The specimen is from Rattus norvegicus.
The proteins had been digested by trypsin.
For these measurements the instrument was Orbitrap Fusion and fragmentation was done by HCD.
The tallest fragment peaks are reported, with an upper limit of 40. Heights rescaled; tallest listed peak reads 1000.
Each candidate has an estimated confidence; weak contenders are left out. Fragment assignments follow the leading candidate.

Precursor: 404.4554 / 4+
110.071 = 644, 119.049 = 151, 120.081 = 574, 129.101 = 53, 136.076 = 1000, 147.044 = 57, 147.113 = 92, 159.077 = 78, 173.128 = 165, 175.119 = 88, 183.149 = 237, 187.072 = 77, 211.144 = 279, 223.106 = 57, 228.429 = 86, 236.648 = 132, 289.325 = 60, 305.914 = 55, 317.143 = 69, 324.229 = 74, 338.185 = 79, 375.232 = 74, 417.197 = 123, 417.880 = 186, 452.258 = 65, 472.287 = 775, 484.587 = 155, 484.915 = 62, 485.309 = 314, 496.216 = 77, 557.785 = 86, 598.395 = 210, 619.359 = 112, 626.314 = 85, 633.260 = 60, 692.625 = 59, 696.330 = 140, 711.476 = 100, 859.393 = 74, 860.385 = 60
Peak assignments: [(175.119, "y1 +R"), (375.232, "y3 +SL"), (472.287, "y4 +P"), (236.648, "y4(2+)"), (619.359, "y5 +F"), (557.785, "y10(2+)"), (626.314, "y11(2+) +H"), (417.880, "y11(3+)"), (484.587, "y13(3+) +SL"), (859.393, "b8"), (223.106, "a2"), (338.185, "int(SLH)"), (110.071, "imm. H"), (120.081, "imm. F"), (136.076, "imm. Y")]
Putative peptide: YSLHGSVDHFPSLR (almost certain)
Formula: C73H107N21O21; Calculated monoisotopic mass: 1613.7950 Da; Mass error: -1.6 ppm; Explained intensity: 60%; Bond coverage: 8 of 13; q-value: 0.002; Protein match: Tyrosine-protein kinase (Jak1, A6JRN2); Position in protein: 506-519; Protein's organism: Rattus norvegicus; Residues whose order the peaks leave open: S2-L3, G5-D8, S12-L13